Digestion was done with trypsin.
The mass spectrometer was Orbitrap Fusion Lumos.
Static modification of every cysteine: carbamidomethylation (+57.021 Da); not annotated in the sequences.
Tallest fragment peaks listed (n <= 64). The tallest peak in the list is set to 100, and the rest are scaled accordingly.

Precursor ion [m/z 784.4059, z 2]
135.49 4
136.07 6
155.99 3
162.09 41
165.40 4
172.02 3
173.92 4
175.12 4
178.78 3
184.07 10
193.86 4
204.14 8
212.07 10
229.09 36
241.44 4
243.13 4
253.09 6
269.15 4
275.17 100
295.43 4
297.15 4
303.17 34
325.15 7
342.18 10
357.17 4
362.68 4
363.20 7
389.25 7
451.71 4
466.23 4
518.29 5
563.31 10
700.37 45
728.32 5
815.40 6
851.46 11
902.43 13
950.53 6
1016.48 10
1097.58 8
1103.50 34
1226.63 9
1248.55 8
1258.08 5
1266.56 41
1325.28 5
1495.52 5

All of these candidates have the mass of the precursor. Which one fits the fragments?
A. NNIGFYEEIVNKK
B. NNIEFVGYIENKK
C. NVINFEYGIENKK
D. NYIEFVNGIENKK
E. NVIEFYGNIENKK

B: NNIEFVGYIENKK. The matched b and y ions number 4 for A, 8 for B, 3 for C, 2 for D and 2 for E.

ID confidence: very high
Fragment assignments: 229.09 b2, 851.46 y7, 342.18 b3, 212.07 b2-NH3, 1226.63 y10, 1097.58 y9, 325.15 b3-NH3, 389.25 y3, 950.53 y8, 136.07 imm(Y), 518.29 y4, 357.17 internal NIE